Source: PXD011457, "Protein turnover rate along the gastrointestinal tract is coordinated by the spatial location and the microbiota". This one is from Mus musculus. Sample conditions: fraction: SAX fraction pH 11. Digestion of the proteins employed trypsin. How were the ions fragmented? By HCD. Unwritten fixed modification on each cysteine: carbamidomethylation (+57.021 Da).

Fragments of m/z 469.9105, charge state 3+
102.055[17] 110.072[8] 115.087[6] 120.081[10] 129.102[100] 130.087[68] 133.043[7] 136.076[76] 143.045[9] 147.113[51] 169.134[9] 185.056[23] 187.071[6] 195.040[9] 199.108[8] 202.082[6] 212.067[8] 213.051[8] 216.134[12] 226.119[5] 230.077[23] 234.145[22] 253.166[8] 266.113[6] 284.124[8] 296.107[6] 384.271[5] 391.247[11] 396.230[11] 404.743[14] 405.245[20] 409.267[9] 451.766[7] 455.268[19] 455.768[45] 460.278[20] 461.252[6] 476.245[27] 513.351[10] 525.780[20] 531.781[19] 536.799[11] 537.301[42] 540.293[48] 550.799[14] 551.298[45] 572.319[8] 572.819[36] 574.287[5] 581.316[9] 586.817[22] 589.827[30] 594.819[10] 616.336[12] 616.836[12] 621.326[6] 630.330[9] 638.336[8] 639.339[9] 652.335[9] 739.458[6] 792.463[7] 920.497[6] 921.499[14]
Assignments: y1-H2O at 129.102, y1-NH3 at 130.087, immonium C(cam) at 133.043, immonium Y at 136.076, y1 at 147.113, a2 at 202.082, b2-H2O at 212.067, b2-NH3 at 213.051, b2 at 230.077, y7-NH3++ at 451.766, y7++ at 460.278, y4 at 513.351, y8-NH3++ at 531.781, y8++ at 540.293, y9-NH3++ at 581.316, y9++ at 589.827, y10-NH3++ at 638.336, y6-NH3 at 739.458
Rank 1: DNVCYSRRPLK
Confidence: confident
Also possible: nothing close
PTMs: only the fixed ones
Calculated mass: 1406.7089 Da
Mass error: +0.6 ppm
Matched intensity: 44%
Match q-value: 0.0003
Protein: Large ribosomal subunit protein mL66 (Mrps18a, Q99N85)
Species: Mus musculus